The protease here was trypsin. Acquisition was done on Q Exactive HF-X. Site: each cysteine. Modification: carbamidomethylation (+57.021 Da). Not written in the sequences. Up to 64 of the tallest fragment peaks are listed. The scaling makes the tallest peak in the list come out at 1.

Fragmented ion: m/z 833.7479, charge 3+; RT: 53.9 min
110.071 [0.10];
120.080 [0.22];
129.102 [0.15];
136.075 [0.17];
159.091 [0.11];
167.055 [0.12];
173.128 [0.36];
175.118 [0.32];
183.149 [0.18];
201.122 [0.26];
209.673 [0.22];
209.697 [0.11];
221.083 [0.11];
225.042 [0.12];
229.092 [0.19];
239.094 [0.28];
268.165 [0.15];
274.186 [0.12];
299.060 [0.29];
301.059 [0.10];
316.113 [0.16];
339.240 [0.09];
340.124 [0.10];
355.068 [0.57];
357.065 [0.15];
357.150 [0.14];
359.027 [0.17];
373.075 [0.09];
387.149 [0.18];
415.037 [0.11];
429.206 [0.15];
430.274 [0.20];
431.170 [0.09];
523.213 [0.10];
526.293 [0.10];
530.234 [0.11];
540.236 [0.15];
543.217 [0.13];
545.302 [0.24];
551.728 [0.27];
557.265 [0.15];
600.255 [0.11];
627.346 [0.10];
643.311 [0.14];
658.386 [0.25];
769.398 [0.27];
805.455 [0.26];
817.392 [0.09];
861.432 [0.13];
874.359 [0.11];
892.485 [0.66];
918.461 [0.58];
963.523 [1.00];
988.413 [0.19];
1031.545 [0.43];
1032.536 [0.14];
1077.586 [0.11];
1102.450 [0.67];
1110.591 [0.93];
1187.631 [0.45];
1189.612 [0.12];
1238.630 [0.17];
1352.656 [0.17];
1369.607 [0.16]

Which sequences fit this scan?
YRYEFDNNPLGVIGSFTHLEK
How sure: 99%

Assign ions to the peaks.
110.071: imm(H), 120.080: imm(F), 129.102: y1-18, 136.075: imm(Y), 268.165: int(PLG), 526.293: y4, 543.217: b8-17^2, 551.728: b8^2, 600.255: b9^2, 627.346: y5, 861.432: y7, 874.359: b6, 918.461: y8, 988.413: b7, 1031.545: y9, 1102.450: b8, 1187.631: y11, 1369.607: b11